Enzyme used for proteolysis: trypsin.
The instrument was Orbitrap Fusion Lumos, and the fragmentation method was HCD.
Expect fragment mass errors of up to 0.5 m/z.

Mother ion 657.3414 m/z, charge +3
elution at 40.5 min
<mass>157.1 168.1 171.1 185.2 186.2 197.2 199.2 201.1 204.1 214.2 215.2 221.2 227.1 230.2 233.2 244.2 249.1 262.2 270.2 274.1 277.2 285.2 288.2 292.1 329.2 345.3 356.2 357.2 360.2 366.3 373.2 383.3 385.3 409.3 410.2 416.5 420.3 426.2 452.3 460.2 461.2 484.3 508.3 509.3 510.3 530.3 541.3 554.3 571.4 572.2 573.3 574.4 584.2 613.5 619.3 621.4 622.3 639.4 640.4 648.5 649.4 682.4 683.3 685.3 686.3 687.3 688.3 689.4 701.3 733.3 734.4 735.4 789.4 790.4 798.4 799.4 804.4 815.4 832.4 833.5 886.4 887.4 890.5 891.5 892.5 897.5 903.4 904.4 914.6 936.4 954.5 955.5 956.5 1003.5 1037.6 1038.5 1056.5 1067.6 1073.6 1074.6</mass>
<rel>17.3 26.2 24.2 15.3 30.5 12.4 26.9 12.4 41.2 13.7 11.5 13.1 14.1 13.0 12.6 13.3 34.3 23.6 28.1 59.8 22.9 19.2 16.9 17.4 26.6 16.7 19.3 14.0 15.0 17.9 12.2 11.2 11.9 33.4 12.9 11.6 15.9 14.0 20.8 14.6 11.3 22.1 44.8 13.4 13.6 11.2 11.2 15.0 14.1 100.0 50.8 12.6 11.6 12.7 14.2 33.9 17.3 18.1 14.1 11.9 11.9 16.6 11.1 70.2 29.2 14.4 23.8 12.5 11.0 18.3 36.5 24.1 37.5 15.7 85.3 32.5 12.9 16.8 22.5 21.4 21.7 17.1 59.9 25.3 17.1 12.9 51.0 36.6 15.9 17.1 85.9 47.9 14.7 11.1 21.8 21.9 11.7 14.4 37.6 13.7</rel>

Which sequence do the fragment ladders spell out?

The precursor ion at m/z 657.3414 carries charge 3+, so its neutral mass is 1969.002 Da.

Series: y; read from: C-terminus; start: water plus a proton (19.018):
y2 262.2: +243.2 = a mass that would fit D + K/Q, or E + N, or G + W, or R + S
y3 409.3: +147.1 = a mass that would fit F, or M(+15.99)
y4 572.2: +162.9 = Y
y5 685.3: +113.1 = L/I
y6 798.4: +113.1 = L/I
y7 897.5: +99.1 = V
y8 954.5: +57.0 = G
y9 1067.6: +113.1 = L/I
Gap between the last y ion and the whole peptide (MH+): 902.4 = an unread stretch

Stepping through the b ions from the N-terminus, beginning from a proton (1.007):
b2 171.1: +170.1 = a mass that would fit A + V, or G + L/I
b3 285.2: +114.1 = N
b4 356.2: +71.0 = A
b5 484.3: +128.1 = K/Q
b6 571.4: +87.1 = S
b8 832.4: +261.0 = a mass that would fit F + N, or M(+15.99) + N
b9 903.4: +71.0 = A
b11 1073.6: +170.2 = a mass that would fit A + V, or G + L/I

From these steps alone: (170.1 Da)NA(K/Q)S(261.0 Da)ALGVLLY(147.1 Da)(243.2 Da). Read L as L or I.

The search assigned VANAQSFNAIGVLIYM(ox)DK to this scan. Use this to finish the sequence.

Gap 170.1 -> VA (170.106)
Gap 261.0 -> FN (261.111)
Gap 147.1 -> M(ox) (147.035)
Gap 243.2 -> DK (243.122)
Whole peptide: calculated 1968.998 Da, measured 1969.002.

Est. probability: 99%
Identified fragments: 171.1 b2+ | 244.2 y2-H2O+ | 262.2 y2+ | 285.2 b3+ | 356.2 b4+ | 409.3 y3+ | 410.2 y3+ 13C | 452.3 b9++ | 484.3 b5+ | 554.3 y4-H2O+ or b6-NH3+ | 571.4 b6+ | 572.2 y4+ | 573.3 y4+ 13C | 685.3 y5+ | 686.3 y5+ 13C | 701.3 b7-NH3+ | 798.4 y6+ | 799.4 y6+ 13C | 804.4 a8+ | 815.4 b8-NH3+ | 832.4 b8+ | 897.5 y7+ | 903.4 b9+ | 904.4 b9+ 13C | 954.5 y8+ | 955.5 y8+ 13C | 1067.6 y9+ | 1073.6 b11+ | 1074.6 b11+ 13C